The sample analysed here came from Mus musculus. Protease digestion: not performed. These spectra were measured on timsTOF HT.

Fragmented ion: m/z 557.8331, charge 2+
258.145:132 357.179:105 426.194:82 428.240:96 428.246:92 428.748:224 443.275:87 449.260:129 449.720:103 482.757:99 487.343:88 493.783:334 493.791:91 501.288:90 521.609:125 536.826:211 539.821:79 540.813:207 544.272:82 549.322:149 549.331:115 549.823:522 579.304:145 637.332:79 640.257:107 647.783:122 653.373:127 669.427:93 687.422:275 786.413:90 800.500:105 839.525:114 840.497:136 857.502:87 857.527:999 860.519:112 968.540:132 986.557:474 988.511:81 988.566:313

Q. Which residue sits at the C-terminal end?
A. That is lysine (K).

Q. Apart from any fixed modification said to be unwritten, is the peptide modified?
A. No.

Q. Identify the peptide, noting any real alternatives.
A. KEGLEAARLK
Estimated confidence: 0.99

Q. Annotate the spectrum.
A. 258.145 -> b2; 428.240 -> b8++; 428.246 -> b4; 487.343 -> y4; 493.783 -> y9++; 549.322 -> p-NH3++; 687.422 -> y6; 800.500 -> y7; 839.525 -> y8-H2O; 840.497 -> y8-NH3; 857.527 -> y8; 968.540 -> b9; 986.557 -> y9

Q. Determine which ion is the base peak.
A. m/z 857.527 is identified as y8, representing the last 8 residues (GLEAARLK), charge 1+.